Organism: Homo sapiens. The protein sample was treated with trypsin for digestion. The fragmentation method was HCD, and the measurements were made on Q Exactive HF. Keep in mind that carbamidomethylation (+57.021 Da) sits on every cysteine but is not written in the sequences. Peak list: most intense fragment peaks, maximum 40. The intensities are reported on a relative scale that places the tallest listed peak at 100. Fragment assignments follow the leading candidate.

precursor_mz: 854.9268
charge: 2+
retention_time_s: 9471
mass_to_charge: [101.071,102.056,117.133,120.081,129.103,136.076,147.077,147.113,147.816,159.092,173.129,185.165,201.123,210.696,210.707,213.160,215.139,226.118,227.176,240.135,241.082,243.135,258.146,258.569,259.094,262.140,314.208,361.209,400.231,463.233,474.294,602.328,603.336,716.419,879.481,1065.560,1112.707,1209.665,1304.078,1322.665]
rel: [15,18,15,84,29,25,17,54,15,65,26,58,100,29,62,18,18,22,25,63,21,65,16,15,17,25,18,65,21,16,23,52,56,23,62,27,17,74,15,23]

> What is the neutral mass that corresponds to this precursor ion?
1707.839 Da, which is the difference m/z − 1.00728 multiplied by 2.

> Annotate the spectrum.
101.071 → immonium Q
102.056 → immonium E
129.103 → y1-H2O
136.076 → immonium Y
147.113 → y1
159.092 → immonium W
240.135 → b3-H2O
258.146 → b3
262.140 → y2
361.209 → y3
463.233 → internal WYL
474.294 → y4
603.336 → y5
716.419 → y6
879.481 → y7
1065.560 → y8
1322.665 → y10

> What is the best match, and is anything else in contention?
#1 GSLEEQWYLEIVDK: 0.99

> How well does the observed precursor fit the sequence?
Calculation gives m/z 854.9251, hence an error of +2.0 ppm.

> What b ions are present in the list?
b3.